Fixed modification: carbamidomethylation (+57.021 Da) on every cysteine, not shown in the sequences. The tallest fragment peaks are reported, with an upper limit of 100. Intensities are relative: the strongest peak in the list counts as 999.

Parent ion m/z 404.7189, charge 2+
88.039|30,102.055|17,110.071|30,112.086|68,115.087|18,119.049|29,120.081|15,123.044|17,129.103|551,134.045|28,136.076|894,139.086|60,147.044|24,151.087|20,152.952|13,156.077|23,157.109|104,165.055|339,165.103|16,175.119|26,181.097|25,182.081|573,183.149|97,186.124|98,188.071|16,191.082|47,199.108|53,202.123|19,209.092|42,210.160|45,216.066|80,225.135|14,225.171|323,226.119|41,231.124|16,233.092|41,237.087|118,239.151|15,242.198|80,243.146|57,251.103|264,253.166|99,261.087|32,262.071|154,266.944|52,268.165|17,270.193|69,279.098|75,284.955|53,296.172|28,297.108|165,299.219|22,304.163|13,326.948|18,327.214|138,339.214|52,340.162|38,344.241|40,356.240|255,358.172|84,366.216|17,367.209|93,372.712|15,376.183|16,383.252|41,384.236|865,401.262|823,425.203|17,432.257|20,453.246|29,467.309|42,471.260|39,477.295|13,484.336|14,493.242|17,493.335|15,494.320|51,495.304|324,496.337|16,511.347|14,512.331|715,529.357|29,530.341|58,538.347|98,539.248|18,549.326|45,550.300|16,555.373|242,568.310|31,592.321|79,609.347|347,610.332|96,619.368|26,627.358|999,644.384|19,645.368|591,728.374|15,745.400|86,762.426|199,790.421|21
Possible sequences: {"RIGGKDY": "99%"}
Molecular formula: C35H57N11O11
Error: -0.8 ppm
Share of listed intensity explained: 52%
Bonds covered: 5 of 6
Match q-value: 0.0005
Protein: Succinate--CoA ligase [ADP-forming] subunit beta, mitochondrial (suca-1, P53588)
Protein positions: 60-66
Protein's organism: Caenorhabditis elegans
Peptide ends: one end was not made by the enzyme
Stretches of unproven order: R1-I2
Annotated peaks: 88.04 -> D immonium; 112.09 -> R-NH3 immonium; 136.08 -> Y immonium; 182.08 -> y1; 186.12 -> internal GK; 242.20 -> a2; 243.15 -> internal GGK; 253.17 -> b2-NH3; 270.19 -> b2; 279.10 -> y2-H2O; 297.11 -> y2; 299.22 -> a3; 327.21 -> b3; 356.24 -> a4; 358.17 -> internal GGKD; 367.21 -> b4-NH3; 384.24 -> b4; 425.20 -> y3; 484.34 -> a5; 494.32 -> b5-H2O; 495.30 -> b5-NH3; 512.33 -> b5; 539.25 -> y5; 609.35 -> b6-H2O; 610.33 -> b6-NH3; 627.36 -> b6

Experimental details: The specimen is from Caenorhabditis elegans. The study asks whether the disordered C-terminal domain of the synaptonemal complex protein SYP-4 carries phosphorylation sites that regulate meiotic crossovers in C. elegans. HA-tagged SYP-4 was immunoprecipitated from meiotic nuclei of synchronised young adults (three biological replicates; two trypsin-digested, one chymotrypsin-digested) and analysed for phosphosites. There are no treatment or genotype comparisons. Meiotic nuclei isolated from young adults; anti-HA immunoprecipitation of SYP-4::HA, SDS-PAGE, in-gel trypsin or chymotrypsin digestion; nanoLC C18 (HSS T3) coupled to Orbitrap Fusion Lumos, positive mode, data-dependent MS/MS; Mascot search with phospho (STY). enzyme=chymotrypsin.